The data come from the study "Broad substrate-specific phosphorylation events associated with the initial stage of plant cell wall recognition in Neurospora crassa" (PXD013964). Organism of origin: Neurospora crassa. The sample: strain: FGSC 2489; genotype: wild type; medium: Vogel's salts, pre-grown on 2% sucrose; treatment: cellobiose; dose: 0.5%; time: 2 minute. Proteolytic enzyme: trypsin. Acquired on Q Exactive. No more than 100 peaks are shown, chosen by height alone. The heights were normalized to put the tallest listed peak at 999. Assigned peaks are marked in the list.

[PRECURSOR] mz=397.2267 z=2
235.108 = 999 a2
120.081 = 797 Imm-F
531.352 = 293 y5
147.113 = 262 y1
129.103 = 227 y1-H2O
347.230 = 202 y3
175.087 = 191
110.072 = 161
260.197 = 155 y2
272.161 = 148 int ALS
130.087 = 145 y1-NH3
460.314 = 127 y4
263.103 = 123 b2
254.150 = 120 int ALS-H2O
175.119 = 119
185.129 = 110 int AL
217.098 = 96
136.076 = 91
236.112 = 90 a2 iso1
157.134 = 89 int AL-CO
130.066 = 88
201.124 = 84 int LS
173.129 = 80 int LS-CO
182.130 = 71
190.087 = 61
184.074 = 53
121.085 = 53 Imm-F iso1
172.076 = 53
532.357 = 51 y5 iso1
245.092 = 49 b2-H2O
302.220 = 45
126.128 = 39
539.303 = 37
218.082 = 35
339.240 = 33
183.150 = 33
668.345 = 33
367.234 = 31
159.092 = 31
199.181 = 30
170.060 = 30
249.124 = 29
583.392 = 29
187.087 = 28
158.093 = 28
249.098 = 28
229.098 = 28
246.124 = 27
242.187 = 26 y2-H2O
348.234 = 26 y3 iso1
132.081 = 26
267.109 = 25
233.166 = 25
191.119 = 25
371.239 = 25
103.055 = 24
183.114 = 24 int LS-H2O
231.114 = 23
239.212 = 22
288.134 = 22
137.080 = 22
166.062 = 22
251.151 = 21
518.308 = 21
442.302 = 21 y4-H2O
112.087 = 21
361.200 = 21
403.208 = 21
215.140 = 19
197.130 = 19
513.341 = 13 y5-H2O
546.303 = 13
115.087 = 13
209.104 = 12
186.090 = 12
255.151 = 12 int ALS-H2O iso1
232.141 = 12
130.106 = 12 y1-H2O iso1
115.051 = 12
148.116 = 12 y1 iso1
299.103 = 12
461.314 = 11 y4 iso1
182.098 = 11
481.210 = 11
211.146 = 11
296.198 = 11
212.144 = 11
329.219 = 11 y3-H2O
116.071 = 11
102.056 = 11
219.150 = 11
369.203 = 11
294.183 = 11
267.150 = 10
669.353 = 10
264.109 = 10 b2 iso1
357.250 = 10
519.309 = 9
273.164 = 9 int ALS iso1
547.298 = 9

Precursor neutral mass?
792.439 Da, calculated as (m/z − 1.00728) × 2.

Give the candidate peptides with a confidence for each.
DFALSLK
ID confidence: 98%

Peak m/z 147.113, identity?
The m/z 147.113 peak is y1, meaning the last residue (K), charge 1+.

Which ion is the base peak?
The identity of the m/z 235.108 peak is a2: the first 2 residues (DF), charge 1+, minus CO.

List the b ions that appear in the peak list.
b2.